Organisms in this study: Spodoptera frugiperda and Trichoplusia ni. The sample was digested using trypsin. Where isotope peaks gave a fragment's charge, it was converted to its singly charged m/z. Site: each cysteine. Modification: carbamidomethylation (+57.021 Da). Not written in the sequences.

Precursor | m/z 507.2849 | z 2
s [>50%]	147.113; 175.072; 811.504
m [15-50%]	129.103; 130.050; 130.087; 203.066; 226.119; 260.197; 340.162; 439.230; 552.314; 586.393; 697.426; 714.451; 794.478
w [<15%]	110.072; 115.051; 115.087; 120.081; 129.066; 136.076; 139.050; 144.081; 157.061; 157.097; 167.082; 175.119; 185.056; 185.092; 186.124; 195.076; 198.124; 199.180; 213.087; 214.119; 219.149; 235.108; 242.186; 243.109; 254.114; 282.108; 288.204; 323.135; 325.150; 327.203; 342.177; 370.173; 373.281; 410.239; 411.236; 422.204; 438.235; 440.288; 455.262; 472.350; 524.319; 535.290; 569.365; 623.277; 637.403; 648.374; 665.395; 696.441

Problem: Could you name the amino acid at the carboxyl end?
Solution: Lysine, written K.

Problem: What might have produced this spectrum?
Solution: DSPQNVLLK
Estimated probability: 99%

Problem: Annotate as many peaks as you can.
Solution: 147.113 is y1+, 260.197 is y2+, 373.281 is y3+, 472.350 is y4+, 586.393 is y5+, 714.451 is y6+, 811.504 is y7+, 203.066 is b2+, 129.103 is y1-H2O+, 130.087 is y1-NH3+, 242.186 is y2-H2O+, 569.365 is y5-NH3+, 697.426 is y6-NH3+, 794.478 is y7-NH3+, 185.056 is b2-H2O+, 282.108 is b3-H2O+, 623.277 is b6-H2O+, 175.072 is a2+, 157.097 is internal SP-CO, 167.082 is internal SP-H2O, 185.092 is internal SP, 186.124 is internal NV-CO, 198.124 is internal PQ-CO, 214.119 is internal NV, 226.119 is internal PQ, 243.109 is internal QN, 327.203 is internal NVL, 340.162 is internal PQN, 342.177 is internal QNV, 439.230 is internal PQNV, 440.288 is internal NVLL, 455.262 is internal QNVL, 552.314 is internal PQNVL, 665.395 is internal PQNVLL

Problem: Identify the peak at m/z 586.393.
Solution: It is y5+ at m/z 586.393: the last 5 residues (NVLLK), charge 1+.